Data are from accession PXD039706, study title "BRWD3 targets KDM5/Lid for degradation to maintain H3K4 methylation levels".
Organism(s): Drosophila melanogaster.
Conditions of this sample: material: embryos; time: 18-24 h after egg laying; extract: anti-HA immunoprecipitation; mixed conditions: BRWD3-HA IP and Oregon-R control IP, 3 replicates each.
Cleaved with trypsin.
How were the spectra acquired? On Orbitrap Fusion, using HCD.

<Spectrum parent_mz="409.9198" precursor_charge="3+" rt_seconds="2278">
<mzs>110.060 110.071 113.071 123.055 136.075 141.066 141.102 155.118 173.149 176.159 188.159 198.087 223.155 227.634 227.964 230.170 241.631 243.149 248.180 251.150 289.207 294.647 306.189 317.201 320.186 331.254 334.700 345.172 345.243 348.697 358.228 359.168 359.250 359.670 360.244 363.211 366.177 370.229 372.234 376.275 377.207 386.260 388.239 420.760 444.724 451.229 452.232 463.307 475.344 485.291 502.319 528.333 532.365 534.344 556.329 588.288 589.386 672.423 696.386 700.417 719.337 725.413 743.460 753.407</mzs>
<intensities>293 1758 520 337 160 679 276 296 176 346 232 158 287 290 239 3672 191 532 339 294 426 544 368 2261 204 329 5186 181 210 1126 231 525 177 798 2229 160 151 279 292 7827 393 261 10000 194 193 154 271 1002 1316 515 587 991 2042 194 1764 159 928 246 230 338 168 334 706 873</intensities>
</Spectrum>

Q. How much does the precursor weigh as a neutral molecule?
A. First m/z − 1.00728, then × 3: 1226.738 Da.

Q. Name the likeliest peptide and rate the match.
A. [+229.1629]-SAPAT[-18.0106]GGVK[+229.1629]
Match confidence: fairly confident, 90%

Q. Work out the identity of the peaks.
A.
113.071 int T[-18.0106]G-CO
123.055 int T[-18.0106]G-H2O
141.066 int T[-18.0106]G
198.087 int T[-18.0106]GG
230.170 whole tag
289.207 a1
317.201 b1
359.250 y1-NH3
360.244 a2
366.177 int PAT[-18.0106]GG
370.229 b2-H2O
372.234 y6++
376.275 y1
388.239 b2
420.760 y7++
475.344 y2
485.291 b3
528.333 a4
532.365 y3
556.329 b4
589.386 y4
672.423 y5
696.386 b6
725.413 a7
743.460 y6
753.407 b7

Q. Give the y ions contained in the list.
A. y1, y2, y3, y4, y5, y6 and y7.

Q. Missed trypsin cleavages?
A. No.

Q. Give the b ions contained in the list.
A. b1, b2, b3, b4, b6 and b7.

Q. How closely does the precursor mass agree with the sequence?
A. The calculated m/z is 409.9202, so the error is -1.1 ppm.